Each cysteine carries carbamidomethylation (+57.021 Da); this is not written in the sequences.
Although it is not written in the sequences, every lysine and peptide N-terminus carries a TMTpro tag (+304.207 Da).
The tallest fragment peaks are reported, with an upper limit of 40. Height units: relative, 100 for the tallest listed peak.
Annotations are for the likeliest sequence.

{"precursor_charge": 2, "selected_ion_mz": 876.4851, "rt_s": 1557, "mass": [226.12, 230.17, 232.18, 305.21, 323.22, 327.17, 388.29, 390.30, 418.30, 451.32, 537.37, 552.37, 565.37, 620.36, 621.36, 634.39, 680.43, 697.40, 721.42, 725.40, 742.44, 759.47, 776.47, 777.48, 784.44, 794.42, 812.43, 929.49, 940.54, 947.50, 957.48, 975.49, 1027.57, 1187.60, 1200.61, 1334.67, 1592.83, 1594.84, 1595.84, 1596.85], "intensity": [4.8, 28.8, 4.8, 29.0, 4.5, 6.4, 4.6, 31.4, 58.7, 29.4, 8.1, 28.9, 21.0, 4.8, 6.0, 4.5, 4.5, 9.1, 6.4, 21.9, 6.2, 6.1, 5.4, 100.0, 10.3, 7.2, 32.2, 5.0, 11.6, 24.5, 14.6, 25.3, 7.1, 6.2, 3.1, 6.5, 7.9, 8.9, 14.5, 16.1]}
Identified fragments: 451.32 (y1 +K); 552.37 (y2 +T); 680.43 (y3 +Q); 777.48 (y4 +P); 940.54 (y5 +Y); 1027.57 (y6 +S); 1187.60 (y7 +C); 1334.67 (y8 +F); 418.30 (b1 +L); 565.37 (b2 +F); 725.40 (b3 +C); 812.43 (b4 +S); 975.49 (b5 +Y); 1200.61 (b7 +PQ); 759.47 (y4-H2O); 794.42 (b4-H2O); 957.48 (b5-H2O); 390.30 (a1); 537.37 (a2); 697.40 (a3); 784.44 (a4); 947.50 (a5); 226.12 (int PQ); 327.17 (int PQT); 305.21 (whole tag)
First choice: LFCSYPQTK
Estimated confidence: 99%
Modifications: only the fixed ones
Theoretical neutral mass: 1750.9573 Da
Precursor mass error: -1.0 ppm
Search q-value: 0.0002
Precursor neutral mass: 1750.956 Da
Residues whose order the peaks leave open: none

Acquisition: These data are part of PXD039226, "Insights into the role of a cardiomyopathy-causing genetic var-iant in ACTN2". The analysed material came from Mus musculus. The proteins had been digested by trypsin. Note that the instrument was Q Exactive HF.